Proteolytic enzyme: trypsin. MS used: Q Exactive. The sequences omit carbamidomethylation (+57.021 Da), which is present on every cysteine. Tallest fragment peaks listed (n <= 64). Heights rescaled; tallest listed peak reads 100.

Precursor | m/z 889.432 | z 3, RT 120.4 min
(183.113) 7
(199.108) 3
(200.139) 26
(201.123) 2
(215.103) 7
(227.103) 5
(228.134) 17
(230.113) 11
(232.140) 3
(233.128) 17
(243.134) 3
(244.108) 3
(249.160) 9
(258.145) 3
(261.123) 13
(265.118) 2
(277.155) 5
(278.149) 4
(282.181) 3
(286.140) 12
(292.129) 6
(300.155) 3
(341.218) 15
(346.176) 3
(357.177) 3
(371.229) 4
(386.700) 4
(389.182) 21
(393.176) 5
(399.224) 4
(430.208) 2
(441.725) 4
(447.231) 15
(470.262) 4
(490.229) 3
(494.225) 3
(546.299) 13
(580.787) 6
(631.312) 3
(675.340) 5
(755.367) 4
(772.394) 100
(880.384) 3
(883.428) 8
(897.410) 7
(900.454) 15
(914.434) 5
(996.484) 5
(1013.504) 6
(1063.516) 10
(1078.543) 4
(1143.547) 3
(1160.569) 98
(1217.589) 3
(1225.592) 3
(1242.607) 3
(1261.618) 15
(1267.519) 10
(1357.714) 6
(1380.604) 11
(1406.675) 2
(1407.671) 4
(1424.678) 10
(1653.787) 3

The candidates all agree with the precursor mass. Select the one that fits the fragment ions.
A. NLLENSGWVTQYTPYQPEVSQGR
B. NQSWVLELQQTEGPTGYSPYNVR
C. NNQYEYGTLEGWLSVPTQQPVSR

Answer: A
The number of matched b and y ions is 20 for A, 0 for B and 0 for C.

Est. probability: 99%
Fragment annotation: 183.113 (internal VT-H2O), 199.108 (internal TP), 200.139 (a2), 201.123 (internal VT), 227.103 (internal PE), 228.134 (b2), 230.113 (internal TQ), 232.140 (y2), 233.128 (internal PY-CO), 243.134 (internal LE), 244.108 (internal GW), 261.123 (internal PY), 265.118 (internal YT), 292.129 (internal QY), 341.218 (b3), 357.177 (internal LEN), 386.700 (y7++), 389.182 (internal PYQ), 393.176 (internal TQY), 430.208 (y4-NH3), 441.725 (y8-H2O++), 447.231 (y4), 470.262 (b4), 490.229 (internal QYTP), 494.225 (internal TQYT), 546.299 (y5), 580.787 (y10++), 631.312 (y11++), 675.340 (y6), 755.367 (y7-NH3), 772.394 (y7), 883.428 (precursor-H2O+++), 897.410 (b8-NH3), 900.454 (y8), 914.434 (b8), 996.484 (b9-NH3), 1013.504 (b9), 1063.516 (y9), 1143.547 (y10-NH3), 1160.569 (y10), 1225.592 (b11-NH3), 1242.607 (b11), 1261.618 (y11), 1406.675 (y12-H2O), 1407.671 (y12-H2O isotope), 1424.678 (y12), 1653.787 (y14)